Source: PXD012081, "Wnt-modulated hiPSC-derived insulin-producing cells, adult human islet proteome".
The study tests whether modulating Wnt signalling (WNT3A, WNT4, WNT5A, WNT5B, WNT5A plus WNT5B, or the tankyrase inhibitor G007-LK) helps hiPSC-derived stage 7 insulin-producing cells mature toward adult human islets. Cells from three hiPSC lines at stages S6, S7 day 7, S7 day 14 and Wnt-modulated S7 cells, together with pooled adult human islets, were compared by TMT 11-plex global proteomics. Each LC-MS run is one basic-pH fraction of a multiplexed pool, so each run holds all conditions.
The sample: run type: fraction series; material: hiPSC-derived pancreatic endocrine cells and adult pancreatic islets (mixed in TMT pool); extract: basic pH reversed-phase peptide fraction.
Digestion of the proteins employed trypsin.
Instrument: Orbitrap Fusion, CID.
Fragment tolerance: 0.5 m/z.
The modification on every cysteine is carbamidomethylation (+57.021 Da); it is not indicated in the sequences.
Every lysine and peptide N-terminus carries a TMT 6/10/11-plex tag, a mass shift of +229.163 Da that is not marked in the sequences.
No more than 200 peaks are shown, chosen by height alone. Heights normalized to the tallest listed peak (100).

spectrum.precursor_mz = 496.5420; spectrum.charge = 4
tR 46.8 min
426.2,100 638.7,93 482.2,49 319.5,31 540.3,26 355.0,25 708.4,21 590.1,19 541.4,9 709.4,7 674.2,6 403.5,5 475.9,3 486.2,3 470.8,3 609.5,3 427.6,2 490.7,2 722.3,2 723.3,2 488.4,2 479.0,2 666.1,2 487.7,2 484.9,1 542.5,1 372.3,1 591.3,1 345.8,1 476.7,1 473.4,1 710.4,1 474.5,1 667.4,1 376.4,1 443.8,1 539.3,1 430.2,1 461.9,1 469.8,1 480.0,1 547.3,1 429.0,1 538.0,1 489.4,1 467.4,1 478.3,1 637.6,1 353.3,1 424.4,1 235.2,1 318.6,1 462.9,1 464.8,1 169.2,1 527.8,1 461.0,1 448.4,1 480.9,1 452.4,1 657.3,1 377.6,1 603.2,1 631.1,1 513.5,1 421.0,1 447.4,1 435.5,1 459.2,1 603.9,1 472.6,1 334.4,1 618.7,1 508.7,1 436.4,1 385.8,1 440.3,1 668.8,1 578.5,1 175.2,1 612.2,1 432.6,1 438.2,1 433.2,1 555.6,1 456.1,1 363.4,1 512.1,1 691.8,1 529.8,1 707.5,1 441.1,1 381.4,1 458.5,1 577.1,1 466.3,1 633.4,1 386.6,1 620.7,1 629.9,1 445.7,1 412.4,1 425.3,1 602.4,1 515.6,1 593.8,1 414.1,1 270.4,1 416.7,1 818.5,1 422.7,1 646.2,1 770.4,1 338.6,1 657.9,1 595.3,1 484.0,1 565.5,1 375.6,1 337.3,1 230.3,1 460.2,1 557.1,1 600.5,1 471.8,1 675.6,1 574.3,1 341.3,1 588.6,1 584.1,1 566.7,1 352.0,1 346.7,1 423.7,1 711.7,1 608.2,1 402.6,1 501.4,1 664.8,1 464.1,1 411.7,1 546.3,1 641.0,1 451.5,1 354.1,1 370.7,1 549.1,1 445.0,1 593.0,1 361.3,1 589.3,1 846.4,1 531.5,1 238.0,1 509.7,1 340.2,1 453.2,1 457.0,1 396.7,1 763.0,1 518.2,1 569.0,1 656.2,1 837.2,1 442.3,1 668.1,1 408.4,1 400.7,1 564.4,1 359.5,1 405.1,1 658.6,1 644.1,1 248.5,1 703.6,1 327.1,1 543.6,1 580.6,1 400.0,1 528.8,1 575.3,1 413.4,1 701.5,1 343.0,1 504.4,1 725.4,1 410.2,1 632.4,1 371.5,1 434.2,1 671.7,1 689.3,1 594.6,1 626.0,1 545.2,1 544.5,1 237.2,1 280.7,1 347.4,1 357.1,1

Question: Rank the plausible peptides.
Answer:
- AAPAPAPPPEPERPK: 99%

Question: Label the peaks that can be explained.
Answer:
* 590.1 = y8²⁺
* 638.7 = y9²⁺
* 426.2 = y9³⁺
* 674.2 = y10²⁺
* 722.3 = y11²⁺
* 482.2 = y11³⁺
* 540.3 = b4
* 319.5 = b5²⁺
* 708.4 = b6
* 355.0 = b6²⁺
* 403.5 = b7²⁺
* 609.5 = a5
* 709.4 = b6+i